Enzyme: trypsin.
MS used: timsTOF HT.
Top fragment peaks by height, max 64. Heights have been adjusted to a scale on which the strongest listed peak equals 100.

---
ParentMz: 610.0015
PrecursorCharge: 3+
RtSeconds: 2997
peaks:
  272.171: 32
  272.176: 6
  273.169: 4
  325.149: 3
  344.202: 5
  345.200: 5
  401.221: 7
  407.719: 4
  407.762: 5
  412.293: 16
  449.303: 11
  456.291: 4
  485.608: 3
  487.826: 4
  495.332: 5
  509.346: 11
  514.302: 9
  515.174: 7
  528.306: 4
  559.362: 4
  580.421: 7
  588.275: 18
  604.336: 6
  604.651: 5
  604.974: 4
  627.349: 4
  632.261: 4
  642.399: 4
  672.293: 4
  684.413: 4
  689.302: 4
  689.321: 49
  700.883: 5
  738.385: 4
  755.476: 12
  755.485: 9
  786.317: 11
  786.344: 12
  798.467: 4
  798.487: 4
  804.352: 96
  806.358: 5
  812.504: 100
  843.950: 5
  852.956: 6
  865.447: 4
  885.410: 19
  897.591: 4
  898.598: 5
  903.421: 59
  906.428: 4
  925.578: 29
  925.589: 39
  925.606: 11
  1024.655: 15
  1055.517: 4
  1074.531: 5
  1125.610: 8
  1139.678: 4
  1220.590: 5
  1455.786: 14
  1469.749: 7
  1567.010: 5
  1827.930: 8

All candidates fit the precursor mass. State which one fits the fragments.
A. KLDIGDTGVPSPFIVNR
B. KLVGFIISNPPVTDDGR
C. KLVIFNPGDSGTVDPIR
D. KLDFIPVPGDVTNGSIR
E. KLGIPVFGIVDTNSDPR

E, which is KLGIPVFGIVDTNSDPR. Looking at matched b and y ions, we get 0 for A, 0 for B, 1 for C, 0 for D and 13 for E.

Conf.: high, 99%
Assigned peaks:
272.171 → y2
401.221 → int PVFG
412.293 → b4
509.346 → b5
514.302 → int PVFGI
588.275 → y5
604.336 → precursor-NH3^3
672.293 → y6-NH3
689.321 → y6
755.485 → b7
786.344 → y7-H2O
804.352 → y7
812.504 → b8
885.410 → y8-H2O
897.591 → a9
898.598 → a9 iso1
903.421 → y8
925.589 → b9
1024.655 → b10
1055.517 → y10-H2O
1139.678 → b11
1220.590 → y11